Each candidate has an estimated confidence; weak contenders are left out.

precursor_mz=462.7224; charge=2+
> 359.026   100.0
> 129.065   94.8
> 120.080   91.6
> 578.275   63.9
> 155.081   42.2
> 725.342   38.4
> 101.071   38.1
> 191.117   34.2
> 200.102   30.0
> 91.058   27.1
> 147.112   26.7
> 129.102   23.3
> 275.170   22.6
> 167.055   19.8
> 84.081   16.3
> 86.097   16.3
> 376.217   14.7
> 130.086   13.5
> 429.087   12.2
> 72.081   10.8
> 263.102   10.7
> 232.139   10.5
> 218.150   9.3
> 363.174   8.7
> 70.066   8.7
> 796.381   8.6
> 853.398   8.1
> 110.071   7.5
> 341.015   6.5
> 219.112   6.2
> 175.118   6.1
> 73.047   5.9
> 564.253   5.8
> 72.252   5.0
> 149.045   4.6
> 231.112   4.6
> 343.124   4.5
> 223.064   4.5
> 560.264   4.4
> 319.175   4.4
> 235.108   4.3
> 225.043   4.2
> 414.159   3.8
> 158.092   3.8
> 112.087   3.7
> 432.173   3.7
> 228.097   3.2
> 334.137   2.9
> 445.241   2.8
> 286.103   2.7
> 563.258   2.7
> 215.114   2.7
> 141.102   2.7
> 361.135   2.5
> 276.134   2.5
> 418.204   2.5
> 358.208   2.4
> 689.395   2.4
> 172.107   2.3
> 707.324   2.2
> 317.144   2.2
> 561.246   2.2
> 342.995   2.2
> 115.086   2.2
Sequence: AGAFDSTGAK
Estimated probability: 0.99
Modifications: none
Calculated mass: 923.4349 Da
Bonds covered: 8 of 9
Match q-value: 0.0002
Protein: DNA polymerase III subunit alpha (dnaE, A0A0K2GC83)
Protein positions: 878-887
Taxon: Nitrospira moscoviensis
Precursor neutral mass: 923.430 Da
Stretches of unproven order: D5-S6
Marked peaks: 147.112 -> y1 | 218.150 -> y2 | 275.170 -> y3 | 376.217 -> y4 | 578.275 -> y6 | 725.342 -> y7 | 363.174 -> y7^2 | 796.381 -> y8 | 853.398 -> y9 | 129.065 -> b2 | 200.102 -> b3 | 129.102 -> y1-H2O | 130.086 -> y1-NH3 | 358.208 -> y4-H2O | 445.241 -> y5-H2O | 560.264 -> y6-H2O | 561.246 -> y6-NH3 | 101.071 -> a2 | 172.107 -> a3 | 191.117 -> internal AF-CO | 219.112 -> internal AF | 235.108 -> internal FD-CO | 263.102 -> internal FD | 276.134 -> internal GAF | 317.144 -> internal STGA | 334.137 -> internal AFD | 361.135 -> internal DSTG | 84.081 -> immonium K-NH3 | 120.080 -> immonium F

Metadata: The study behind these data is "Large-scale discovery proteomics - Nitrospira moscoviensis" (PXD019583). The sample material stems from Nitrospira moscoviensis. Recorded for this sample: run type: fraction series; strain: M-1; genome: NZ_CP011801.1; material: cells; medium: NOB mineral salts medium with nitrite; setting: membrane bioreactor, steady state; extract: soluble protein fraction, high pH reversed-phase fractionated; fraction: high pH fraction 2. Proteolysis was carried out with trypsin. Spectra from Q Exactive.